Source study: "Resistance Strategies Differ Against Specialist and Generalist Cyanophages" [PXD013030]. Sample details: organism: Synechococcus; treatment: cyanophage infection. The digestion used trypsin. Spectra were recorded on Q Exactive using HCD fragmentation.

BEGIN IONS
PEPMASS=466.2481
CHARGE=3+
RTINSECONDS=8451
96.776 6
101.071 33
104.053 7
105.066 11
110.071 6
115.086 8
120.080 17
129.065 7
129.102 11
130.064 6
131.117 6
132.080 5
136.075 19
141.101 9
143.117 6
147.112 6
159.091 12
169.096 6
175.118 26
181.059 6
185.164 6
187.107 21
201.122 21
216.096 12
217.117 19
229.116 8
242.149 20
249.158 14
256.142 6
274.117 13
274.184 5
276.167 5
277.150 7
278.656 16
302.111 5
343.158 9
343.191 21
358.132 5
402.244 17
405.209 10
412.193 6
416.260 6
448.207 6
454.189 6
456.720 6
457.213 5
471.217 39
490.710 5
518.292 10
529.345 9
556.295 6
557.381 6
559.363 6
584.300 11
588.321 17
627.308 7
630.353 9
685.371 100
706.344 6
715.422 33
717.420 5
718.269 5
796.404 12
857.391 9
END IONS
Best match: LQNDIQPWQVR
Match confidence: 0.75
Could also be: IQNDIQPWQVR - 0.20
Measured neutral mass: 1395.722 Da
What each peak is for the first candidate:
* 101.071 = immonium Q
* 159.091 = immonium W
* 175.118 = y1
* 242.149 = b2
* 274.184 = y2
* 343.158 = int(NDI)
* 343.191 = y5^2
* 358.132 = int(QND)
* 402.244 = y3
* 412.193 = int(QPW)
* 454.189 = b4-NH3
* 471.217 = b4
* 584.300 = b5
* 588.321 = y4
* 685.371 = y5
* 796.404 = y6-NH3